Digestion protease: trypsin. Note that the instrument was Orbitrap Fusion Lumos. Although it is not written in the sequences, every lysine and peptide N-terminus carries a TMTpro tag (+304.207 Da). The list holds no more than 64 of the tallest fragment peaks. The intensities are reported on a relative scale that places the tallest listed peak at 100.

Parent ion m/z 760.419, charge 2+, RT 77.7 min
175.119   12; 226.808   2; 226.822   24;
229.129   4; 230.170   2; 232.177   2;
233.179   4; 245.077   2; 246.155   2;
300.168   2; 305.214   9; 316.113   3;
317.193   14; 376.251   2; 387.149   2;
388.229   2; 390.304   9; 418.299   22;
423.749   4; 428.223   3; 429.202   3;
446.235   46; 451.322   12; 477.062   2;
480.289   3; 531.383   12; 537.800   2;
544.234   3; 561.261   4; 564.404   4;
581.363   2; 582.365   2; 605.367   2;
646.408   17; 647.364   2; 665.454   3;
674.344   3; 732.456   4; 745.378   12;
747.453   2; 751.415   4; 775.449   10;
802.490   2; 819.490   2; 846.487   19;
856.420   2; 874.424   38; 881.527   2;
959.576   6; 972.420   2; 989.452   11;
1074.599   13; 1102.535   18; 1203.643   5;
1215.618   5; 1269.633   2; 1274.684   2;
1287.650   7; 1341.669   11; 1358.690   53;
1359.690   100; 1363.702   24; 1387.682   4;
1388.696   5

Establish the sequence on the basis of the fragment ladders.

The precursor ion at m/z 760.419 carries charge 2+, so its neutral mass is 1518.823 Da.

Start at 19.018 (water plus a proton) and follow the y series from the C-terminus:
y1 175.119: +156.101 = R
y2 246.155: +71.036 = A
y3 317.193: +71.038 = A
y4 446.235: +129.042 = E
y5 561.261: +115.026 = D
y6 674.344: +113.083 = L/I
y7 745.378: +71.034 = A
y8 874.424: +129.046 = E
y9 989.452: +115.028 = D
y10 1102.535: +113.083 = L/I
Going from the last y ion to the whole peptide (MH+): 417.30 = L/I with the terminal +304.21

Starting from a proton (1.007), the b series reads from the N-terminus:
b1 418.299: +417.292 = L/I with the terminal +304.21
b2 531.383: +113.084 = L/I
b3 646.408: +115.025 = D
b4 775.449: +129.041 = E
b5 846.487: +71.038 = A
b6 959.576: +113.089 = L/I
b7 1074.599: +115.023 = D
b8 1203.643: +129.044 = E
b9 1274.684: +71.041 = A
What remains between the final b ion and the whole peptide (MH+, less water)? 227.14 = possibly A + R, or L/I + N, or Q + V (order not shown)

Spectrum assigned to LIDEAIDEAAR (calc. 1518.821 Da). The ladders do not distinguish L from I.

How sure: 99%
Interpreted peaks: 446.235 (y4) | 874.424 (y8) | 418.299 (b1) | 846.487 (b5) | 1102.535 (y10) | 646.408 (b3) | 317.193 (y3) | 1074.599 (b7) | 745.378 (y7) | 175.119 (y1) | 531.383 (b2) | 989.452 (y9) | 775.449 (b4) | 305.214 (whole tag) | 390.304 (a1) | 959.576 (b6) | 1203.643 (b8) | 229.129 (y2-17) | 561.261 (y5) | 751.415 (parent-18^2) | 544.234 (y5-17) | 428.223 (y4-18) | 316.113 (int. DEA) | 674.344 (y6) | 1274.684 (b9) | 856.420 (y8-18) | 300.168 (y3-17) | 246.155 (y2) | 245.077 (int. DE) | 747.453 (a4) | 972.420 (y9-17) | 387.149 (int. DEAA)